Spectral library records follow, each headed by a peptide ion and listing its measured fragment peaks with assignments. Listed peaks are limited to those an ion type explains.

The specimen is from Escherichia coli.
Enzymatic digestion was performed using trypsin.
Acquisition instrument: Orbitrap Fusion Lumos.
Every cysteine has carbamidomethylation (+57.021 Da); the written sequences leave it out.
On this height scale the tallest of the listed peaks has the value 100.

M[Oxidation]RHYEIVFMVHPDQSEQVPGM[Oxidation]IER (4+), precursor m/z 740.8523
175.12	15	y1
254.15	55	VPG internal
327.68	19	y6-CH4SO^2
359.68	59	y6^2
367.16	21	b5^2
423.70	19	b6^2
473.23	17	b7^2
546.77	9	b8^2
557.30	9	y5-CH4SO
621.30	15	y5
654.36	92	y6-CH4SO
685.28	11	PDQSEQ internal
718.35	100	y6
733.31	17	b5
900.42	12	b14^2
1008.45	33	b16^2
1072.49	20	b17^2
1072.99	31	b17^2 isotope
1322.64	12	b10
1459.69	19	b11
How sure: near certain

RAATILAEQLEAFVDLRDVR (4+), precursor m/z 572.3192
173.09	5	AT internal
175.12	8	y1
185.13	3	LA internal
197.13	3	TI-H2O internal
201.09	10	AE internal
215.14	4	TI internal
243.13	4	LE internal
274.19	100	y2
313.70	4	b6^2
314.17	3	LAE internal
329.15	4	AEQ internal
329.70	18	y5^2
349.22	6	b7^2
385.22	4	DLR internal
400.23	9	b4
485.32	13	a5
510.28	7	y8^2
513.31	58	b5
545.80	22	y9^2
554.29	4	y14^3
598.40	13	a6
601.32	5	y10-H2O^2
610.32	38	y10^2
626.40	57	b6
641.37	3	y5-NH3
658.40	8	y5
666.87	29	y11^2
669.44	12	a7
697.44	39	b7
721.89	3	y12-H2O^2
722.38	13	y12-NH3^2
730.90	23	y12^2
756.40	4	y6-NH3
786.41	6	y13-H2O^2
786.91	7	y13-H2O^2 isotope
795.42	14	y13^2
798.48	7	a8
826.48	16	b8
830.94	16	y14^2
855.47	3	y7-NH3
954.54	19	b9
1002.54	4	y8-NH3
How sure: near certain

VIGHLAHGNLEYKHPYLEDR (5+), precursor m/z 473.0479
167.09	8	GH-CO internal
175.12	19	y1
185.16	56	a2
195.09	34	GH internal
213.16	8	b2
233.13	19	PY-CO internal
261.12	10	PY internal
290.15	14	y2
308.17	25	IGH internal
379.21	7	GHLA internal
396.70	84	y6^2
419.19	17	y3
450.25	6	b9^2
456.22	7	y7-H2O^2
465.23	20	y7^2
532.27	56	y4
590.96	16	y14^3
610.81	12	y9^2
614.63	7	y15^3
614.97	13	y15^3 isotope
652.33	16	y16^3
675.33	14	y10^2
695.34	39	y5
717.02	13	y18^3
731.87	12	y11^2
792.39	100	y6
817.40	22	y13^2
885.93	8	y14^2
929.45	20	y7
How sure: near certain